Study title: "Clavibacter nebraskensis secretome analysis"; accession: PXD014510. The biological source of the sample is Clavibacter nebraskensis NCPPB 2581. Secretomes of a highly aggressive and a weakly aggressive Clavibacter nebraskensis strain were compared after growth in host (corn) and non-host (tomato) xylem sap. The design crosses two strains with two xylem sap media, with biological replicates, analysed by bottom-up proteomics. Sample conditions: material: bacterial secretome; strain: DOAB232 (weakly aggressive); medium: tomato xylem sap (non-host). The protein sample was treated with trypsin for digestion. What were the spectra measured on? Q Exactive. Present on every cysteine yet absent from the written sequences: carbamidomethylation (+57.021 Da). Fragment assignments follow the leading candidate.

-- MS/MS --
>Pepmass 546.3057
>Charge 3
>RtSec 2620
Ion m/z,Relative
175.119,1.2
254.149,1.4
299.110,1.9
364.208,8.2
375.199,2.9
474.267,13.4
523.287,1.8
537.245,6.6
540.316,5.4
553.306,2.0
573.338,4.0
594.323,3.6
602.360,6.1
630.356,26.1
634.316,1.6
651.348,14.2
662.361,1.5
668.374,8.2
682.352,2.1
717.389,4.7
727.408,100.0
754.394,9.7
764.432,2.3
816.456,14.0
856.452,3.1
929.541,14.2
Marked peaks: 175.119 (y(1)), 254.149 (internal PGV), 364.208 (y(7)²⁺), 375.199 (y(3)), 474.267 (y(4)), 523.287 (b(5)-NH3), 540.316 (b(5)), 573.338 (y(5)), 594.323 (b(6)-NH3), 630.356 (y(6)), 651.348 (b(7)-NH3), 668.374 (b(7)), 727.408 (y(7)), 764.432 (b(8)-NH3), 856.452 (y(8))
Best match: QIALNAGLEPGVVAER
ID confidence: 0.99
PTMs: none
Precursor mass error: +0.5 ppm
Cleavages seen: 9 of 15
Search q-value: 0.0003
Stretches of unproven order: Q1-N5, A6-G7, A14-E15
Likely also present: IDHGGGISSAYGHIVDGGTLVR (4+), giving 537.245 (b(6)), 602.360 (y(6)), 717.389 (y(7)), 816.456 (y(8)), 929.541 (y(9))